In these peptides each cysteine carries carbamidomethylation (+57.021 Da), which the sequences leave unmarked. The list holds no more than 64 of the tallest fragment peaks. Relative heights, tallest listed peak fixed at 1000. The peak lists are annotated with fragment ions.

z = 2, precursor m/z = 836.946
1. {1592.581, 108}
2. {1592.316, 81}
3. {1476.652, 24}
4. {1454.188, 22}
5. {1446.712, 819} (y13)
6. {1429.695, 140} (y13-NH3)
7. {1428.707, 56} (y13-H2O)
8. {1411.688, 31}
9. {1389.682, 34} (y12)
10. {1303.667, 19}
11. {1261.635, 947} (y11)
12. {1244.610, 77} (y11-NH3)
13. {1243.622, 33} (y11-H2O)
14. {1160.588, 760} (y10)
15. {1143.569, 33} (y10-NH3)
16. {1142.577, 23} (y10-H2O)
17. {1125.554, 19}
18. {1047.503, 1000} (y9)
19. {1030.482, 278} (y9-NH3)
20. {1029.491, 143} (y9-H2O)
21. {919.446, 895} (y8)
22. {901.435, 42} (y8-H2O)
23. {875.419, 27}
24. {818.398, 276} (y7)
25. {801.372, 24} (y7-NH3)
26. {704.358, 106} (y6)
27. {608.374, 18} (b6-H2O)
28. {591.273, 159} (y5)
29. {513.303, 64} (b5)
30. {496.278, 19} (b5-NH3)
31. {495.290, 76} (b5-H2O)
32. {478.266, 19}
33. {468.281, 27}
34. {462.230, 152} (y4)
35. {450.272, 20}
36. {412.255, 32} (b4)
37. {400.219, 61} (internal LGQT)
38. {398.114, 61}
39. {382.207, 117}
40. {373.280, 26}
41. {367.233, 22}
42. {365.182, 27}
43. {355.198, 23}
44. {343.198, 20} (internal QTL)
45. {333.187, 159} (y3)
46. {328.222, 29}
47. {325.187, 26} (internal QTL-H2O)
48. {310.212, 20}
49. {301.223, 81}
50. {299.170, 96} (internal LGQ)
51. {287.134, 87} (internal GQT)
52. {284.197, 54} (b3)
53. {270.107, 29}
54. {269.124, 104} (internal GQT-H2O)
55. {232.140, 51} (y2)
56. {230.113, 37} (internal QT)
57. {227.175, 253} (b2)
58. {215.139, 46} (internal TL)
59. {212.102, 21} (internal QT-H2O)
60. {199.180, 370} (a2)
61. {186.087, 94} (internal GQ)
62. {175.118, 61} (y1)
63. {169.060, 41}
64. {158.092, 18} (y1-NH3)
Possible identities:
  ILGQTLQTNLEETGR (confident)
PTMs: none | Molecular formula: C70H121N21O26 | Theoretical neutral mass: 1671.8792 Da | Intensity explained: 90% | Protein's organism: Schistosoma mansoni | Observed mass: 1671.877 Da | Order not shown by the fragments: none

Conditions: Sample source (organism): Schistosoma mansoni. Experimental condition: material: esophageal fragment of adult worm; time: adult, 45 days after mouse infection. Digested with trypsin. Instrument for these spectra: Q Exactive HF.